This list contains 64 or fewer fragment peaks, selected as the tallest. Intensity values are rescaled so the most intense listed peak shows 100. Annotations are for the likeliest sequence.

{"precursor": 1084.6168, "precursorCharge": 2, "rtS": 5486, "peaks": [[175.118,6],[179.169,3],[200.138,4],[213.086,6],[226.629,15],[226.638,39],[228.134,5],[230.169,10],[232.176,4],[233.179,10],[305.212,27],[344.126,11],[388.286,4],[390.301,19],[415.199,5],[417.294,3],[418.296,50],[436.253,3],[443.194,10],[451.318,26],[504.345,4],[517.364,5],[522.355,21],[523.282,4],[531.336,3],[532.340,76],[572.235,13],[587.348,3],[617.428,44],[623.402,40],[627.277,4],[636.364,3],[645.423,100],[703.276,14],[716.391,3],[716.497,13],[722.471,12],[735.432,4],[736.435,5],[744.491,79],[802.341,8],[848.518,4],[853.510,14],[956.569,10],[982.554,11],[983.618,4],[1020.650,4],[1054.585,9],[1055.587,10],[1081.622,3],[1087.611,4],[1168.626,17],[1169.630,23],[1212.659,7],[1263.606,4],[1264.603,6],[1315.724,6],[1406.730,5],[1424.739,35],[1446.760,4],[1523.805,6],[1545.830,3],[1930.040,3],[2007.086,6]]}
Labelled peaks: 645.423 (b3+) | 744.491 (b4+) | 532.340 (b2+) | 418.296 (b1+) | 617.428 (a3+) | 623.402 (y3+) | 1424.739 (y10+) | 305.212 (cleaved tag) | 451.318 (y1+) | 522.355 (y2+) | 390.301 (a1+) | 853.510 (y5+) | 703.276 (internal PDMVEM) | 572.235 (internal PDMVE) | 716.497 (a4+) | 722.471 (y4+) | 982.554 (y6+) | 344.126 (internal PDM) | 443.194 (internal VPDM) | 956.569 (b6+) | 1212.659 (y8+) | 1523.805 (y11+) | 213.086 (internal PD) | 1315.724 (b9+) | 1406.730 (y10-H2O+) | 228.134 (internal NI) | 1087.611 (b7+) | 1446.760 (b10+) | 504.345 (a2+) | 200.138 (internal NI-CO) | 1545.830 (b11+) | 1081.622 (y7+)
Peptide: (tmtpro)-INIVPDMVEMVTAK(tmtpro)
Match probability: 99%
Mods: a TMTpro tag on the N-terminus and a TMTpro tag on K14 | Elemental formula: C84[13C]14H168N18[15N]4O27S2 | Calculated mass: 2167.2242 Da | Share of listed intensity explained: 74% | Cleavages seen: 12 of 13 | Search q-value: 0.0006 | Species: Mus musculus | Precursor neutral mass: 2167.219 Da | Order not fixed by the main ion series: P5-D6

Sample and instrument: Sampled organism(s): Mus musculus. Tissue fractions run on short SDS gels, in-gel trypsin digestion, 18-plex TMT labelling, pooled, basic pH reverse-phase HPLC fractionation, nano C18 LC-MS/MS (90 min) on Orbitrap Exploris 480, data-dependent HCD. The digest was prepared with trypsin. Mass spectrometer: Orbitrap Exploris 480. Fragmentation method: HCD.